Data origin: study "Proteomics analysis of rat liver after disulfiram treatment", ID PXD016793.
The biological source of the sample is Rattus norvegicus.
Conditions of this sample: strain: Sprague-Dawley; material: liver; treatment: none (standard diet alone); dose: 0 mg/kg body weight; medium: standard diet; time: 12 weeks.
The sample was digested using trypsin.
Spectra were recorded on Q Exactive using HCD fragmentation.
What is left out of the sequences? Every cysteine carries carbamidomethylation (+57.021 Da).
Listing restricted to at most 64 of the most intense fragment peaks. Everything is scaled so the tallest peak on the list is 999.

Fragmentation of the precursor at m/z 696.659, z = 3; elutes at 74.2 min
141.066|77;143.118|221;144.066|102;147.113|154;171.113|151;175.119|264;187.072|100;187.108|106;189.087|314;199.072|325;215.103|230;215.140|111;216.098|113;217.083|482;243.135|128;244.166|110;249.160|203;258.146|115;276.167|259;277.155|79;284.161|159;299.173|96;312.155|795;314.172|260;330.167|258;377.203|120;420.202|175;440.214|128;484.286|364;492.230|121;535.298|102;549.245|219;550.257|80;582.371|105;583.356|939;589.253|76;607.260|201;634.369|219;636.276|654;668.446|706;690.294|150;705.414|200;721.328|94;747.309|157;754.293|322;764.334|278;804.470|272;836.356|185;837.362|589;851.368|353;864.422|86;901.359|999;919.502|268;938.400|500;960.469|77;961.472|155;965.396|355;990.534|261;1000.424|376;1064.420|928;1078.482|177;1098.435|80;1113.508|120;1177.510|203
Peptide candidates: {"GLQVHVAVDACSSQSEMNR": "high, 99%"}
Mods: only the fixed ones | Intensity explained: 29% | Precursor neutral mass: 2086.955 Da | Stretches of unproven order: G1-L2, V4-H5, A7-V8, M17-N18
Ion assignments:
a2: 143.118
b2: 171.113
y1: 175.119
b3: 299.173
y3: 420.202
b5: 535.298
y4: 549.245
b6: 634.369
y5: 636.276
y6-NH3: 747.309
y6: 764.334
b8: 804.470
y15-NH3++: 837.362
y7: 851.368
b9: 919.502
y8: 938.400
b10: 990.534
y9: 1098.435
Further peaks fit a co-eluting peptide: DTLYFM[Oxidation]DDTEK, charge 2, m/z 697.30; its peaks: y1 147.113, b2 217.083, b3 330.167, y3 377.203, y4 492.230, y5 607.260, y6 754.293, y7 901.359, y8 1064.420, y9 1177.510